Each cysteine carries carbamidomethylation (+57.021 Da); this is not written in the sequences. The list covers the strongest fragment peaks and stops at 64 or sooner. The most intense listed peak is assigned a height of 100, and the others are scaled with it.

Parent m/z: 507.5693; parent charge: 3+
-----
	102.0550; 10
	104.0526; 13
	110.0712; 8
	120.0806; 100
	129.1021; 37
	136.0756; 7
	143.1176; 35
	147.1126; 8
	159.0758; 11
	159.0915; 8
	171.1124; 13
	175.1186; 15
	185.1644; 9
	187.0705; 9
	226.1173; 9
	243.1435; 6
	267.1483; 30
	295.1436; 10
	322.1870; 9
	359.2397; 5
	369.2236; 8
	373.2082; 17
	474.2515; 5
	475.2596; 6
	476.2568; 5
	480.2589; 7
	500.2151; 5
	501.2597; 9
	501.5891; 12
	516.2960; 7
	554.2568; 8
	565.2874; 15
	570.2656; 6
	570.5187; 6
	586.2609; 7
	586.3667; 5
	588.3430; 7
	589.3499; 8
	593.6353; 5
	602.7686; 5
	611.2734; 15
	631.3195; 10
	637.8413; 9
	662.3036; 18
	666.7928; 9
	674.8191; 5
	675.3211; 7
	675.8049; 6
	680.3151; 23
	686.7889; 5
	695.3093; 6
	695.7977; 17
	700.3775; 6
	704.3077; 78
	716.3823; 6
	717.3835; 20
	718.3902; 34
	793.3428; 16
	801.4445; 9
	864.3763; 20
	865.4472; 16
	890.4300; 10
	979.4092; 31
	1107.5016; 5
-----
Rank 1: IGENKDAMD[-18.0106]GWFR (probable)
Modified residues: dehydration on D9 | Elemental formula: C67H97N19O20S | Monoisotopic mass: 1519.6878 Da | Precursor mass error: -1.1 ppm | Stretches of unproven order: G10-W11
Peak labels: 175.1186 y1, 322.1870 y2, 565.2874 y4, 662.3036 y5, 793.3428 y6, 864.3763 y7, 979.4092 y8, 1107.5016 y9, 554.2568 y9^2, 611.2734 y10^2, 704.3077 y12^2, 171.1124 b2, 602.7686 y10-NH3^2, 666.7928 y11-H2O^2, 695.3093 y12-H2O^2, 695.7977 y12-NH3^2, 143.1176 a2, 159.0758 int(GE-CO), 187.0705 int(GE), 243.1435 int(NK), 102.0550 imm(E), 104.0526 imm(M), 120.0806 imm(F), 159.0915 imm(W)

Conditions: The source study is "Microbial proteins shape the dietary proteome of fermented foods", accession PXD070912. Conditions of this sample: material: tempeh; extract: SDS lysate, S-Trap tryptic peptides. Digestion protease: trypsin. The peptide ions were fragmented by HCD; the mass spectrometer was Orbitrap Exploris 480.